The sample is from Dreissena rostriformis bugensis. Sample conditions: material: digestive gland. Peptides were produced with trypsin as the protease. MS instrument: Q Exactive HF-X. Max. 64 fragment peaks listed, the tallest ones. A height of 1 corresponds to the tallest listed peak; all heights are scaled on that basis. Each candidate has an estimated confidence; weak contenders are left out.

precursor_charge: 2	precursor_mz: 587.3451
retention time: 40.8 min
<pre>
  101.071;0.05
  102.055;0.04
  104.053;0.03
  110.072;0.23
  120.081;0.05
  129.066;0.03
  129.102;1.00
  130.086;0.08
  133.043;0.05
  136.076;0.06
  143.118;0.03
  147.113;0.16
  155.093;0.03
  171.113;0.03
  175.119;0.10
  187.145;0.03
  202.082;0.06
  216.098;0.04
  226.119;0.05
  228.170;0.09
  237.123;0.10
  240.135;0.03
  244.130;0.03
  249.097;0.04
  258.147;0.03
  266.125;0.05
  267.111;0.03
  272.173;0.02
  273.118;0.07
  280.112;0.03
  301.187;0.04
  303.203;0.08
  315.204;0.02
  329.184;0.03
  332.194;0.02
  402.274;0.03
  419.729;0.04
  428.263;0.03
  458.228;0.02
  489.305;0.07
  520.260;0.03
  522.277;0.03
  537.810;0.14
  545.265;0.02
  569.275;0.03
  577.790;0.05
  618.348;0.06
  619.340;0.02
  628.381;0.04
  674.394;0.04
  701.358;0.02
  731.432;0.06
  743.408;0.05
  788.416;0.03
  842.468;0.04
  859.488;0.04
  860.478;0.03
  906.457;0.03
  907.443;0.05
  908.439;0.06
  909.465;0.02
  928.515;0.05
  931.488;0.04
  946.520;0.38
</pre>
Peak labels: 101.071 Q immonium, 102.055 E immonium, 129.102 y_1-H2O, 130.086 y_1-NH3, 147.113 y_1, 226.119 internal SVG-H2O, 228.170 b_2, 244.130 internal SVG, 303.203 y_3, 315.204 b_3, 329.184 internal SQL, 402.274 y_4, 458.228 internal SQLE, 489.305 y_5, 537.810 y_10 2+, 618.348 y_6, 731.432 y_7, 842.468 y_8-NH3, 859.488 y_8, 928.515 b_9, 946.520 y_9
Possible sequences:
#1 VKSQLESVGVK: 99%
PTMs: none | Chemical formula: C51H92N14O17 | Monoisotopic mass: 1172.6765 Da | Mass error: -0.7 ppm | Protein match: NodB homology domain-containing protein (DPMN_078221, A0A9D3YQQ3) | Residues: 175-185